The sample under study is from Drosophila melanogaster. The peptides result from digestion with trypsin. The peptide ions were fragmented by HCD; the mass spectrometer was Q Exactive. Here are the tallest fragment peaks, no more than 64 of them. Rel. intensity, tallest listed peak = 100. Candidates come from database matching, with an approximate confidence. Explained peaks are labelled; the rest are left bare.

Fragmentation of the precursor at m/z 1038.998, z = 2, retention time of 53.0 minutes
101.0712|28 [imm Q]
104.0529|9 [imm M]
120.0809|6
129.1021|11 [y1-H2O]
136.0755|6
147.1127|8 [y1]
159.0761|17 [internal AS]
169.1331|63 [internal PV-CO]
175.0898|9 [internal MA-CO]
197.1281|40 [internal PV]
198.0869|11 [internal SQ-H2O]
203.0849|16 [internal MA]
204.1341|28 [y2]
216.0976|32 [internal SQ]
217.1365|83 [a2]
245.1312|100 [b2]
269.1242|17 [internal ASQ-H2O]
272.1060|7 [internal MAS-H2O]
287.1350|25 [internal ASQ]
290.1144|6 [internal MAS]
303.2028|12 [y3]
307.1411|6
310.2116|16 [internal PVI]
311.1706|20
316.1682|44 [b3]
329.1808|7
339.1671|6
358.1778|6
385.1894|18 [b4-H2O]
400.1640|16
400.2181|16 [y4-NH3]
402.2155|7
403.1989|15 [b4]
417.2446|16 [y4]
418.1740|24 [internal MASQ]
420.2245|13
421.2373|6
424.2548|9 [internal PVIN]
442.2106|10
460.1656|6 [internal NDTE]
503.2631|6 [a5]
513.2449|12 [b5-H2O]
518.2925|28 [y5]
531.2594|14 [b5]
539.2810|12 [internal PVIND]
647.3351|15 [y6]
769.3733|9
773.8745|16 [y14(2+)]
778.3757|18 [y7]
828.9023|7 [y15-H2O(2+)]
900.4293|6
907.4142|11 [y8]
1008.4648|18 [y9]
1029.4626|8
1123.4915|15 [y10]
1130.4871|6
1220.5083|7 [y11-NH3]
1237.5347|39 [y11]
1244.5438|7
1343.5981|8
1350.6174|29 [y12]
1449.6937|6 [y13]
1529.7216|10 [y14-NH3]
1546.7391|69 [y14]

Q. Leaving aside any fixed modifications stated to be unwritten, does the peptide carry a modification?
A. No modification to report.

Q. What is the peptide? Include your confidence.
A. IMASQPVINDTEMETNVGK
Confidence: 99%

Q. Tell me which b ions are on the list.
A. b2, b3, b4 and b5.